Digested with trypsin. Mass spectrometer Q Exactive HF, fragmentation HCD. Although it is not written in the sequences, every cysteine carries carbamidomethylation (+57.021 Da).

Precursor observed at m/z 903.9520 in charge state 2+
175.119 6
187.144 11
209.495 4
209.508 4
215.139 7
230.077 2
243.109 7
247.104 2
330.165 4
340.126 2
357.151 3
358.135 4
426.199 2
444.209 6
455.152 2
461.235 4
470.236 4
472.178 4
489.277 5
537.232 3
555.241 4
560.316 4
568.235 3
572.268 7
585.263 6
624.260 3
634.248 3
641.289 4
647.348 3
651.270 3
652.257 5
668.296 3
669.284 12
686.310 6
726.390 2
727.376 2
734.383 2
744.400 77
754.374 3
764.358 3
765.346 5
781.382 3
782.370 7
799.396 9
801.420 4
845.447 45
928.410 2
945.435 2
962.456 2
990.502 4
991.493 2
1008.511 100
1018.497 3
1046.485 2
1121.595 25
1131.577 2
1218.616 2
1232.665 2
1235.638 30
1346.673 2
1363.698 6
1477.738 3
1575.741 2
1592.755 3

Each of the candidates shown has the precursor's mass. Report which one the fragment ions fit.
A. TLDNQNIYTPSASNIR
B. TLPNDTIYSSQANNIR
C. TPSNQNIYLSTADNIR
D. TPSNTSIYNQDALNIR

(A)
Matched fragment ions of the b and y series: 19 for A, 3 for B, 1 for C and 1 for D.

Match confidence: firm, 99%
Fragment assignments: 175.119 -> y1+; 489.277 -> y4+; 560.316 -> y5+; 647.348 -> y6+; 744.400 -> y7+; 845.447 -> y8+; 1008.511 -> y9+; 1121.595 -> y10+; 1235.638 -> y11+; 1363.698 -> y12+; 1477.738 -> y13+; 1592.755 -> y14+; 215.139 -> b2+; 330.165 -> b3+; 444.209 -> b4+; 572.268 -> b5+; 686.310 -> b6+; 799.396 -> b7+; 962.456 -> b8+; 726.390 -> y7-H2O+; 727.376 -> y7-NH3+; 990.502 -> y9-H2O+; 991.493 -> y9-NH3+; 1218.616 -> y11-NH3+; 1346.673 -> y12-NH3+; 1575.741 -> y14-NH3+; 426.199 -> b4-H2O+; 555.241 -> b5-NH3+; 668.296 -> b6-H2O+; 669.284 -> b6-NH3+; 781.382 -> b7-H2O+; 782.370 -> b7-NH3+; 945.435 -> b8-NH3+; 1046.485 -> b9-NH3+; 187.144 -> a2+; 230.077 -> internal DN; 243.109 -> internal NQ; 357.151 -> internal NQN; 358.135 -> internal DNQ; 470.236 -> internal NQNI; 472.178 -> internal DNQN